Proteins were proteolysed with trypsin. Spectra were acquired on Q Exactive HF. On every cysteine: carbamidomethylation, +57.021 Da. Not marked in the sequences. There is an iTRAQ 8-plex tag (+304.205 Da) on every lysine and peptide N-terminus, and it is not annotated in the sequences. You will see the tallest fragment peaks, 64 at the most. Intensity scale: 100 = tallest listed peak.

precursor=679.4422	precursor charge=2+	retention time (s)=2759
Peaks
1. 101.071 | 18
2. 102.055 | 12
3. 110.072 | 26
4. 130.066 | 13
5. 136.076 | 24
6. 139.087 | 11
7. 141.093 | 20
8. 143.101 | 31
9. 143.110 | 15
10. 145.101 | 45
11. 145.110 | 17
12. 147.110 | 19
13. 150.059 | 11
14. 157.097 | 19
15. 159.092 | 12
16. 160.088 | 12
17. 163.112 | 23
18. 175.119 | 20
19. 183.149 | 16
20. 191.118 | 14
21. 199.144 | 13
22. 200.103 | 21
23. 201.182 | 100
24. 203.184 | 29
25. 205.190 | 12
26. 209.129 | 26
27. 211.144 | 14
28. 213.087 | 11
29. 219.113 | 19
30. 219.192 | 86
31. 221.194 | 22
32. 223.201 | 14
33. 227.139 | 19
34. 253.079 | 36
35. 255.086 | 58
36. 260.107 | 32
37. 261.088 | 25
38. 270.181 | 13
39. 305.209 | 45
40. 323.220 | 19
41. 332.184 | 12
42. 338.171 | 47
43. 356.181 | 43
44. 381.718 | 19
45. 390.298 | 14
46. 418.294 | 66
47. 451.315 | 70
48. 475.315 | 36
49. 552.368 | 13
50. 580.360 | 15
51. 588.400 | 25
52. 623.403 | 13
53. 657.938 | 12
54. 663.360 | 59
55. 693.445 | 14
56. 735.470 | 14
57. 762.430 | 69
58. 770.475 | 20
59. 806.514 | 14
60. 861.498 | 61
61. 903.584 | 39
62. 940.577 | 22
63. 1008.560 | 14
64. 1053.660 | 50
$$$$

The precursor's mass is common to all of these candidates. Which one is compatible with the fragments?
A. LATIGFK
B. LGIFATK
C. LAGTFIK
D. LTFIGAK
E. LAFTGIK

B, that is, LGIFATK. For the b and y ions, the match counts are 3 for A, 10 for B, 3 for C, 3 for D and 3 for E.

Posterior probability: 0.90
Ions assigned: 451.315 y1, 552.368 y2, 623.403 y3, 770.475 y4, 940.577 y6, 418.294 b1, 475.315 b2, 588.400 b3, 735.470 b4, 806.514 b5, 390.298 a1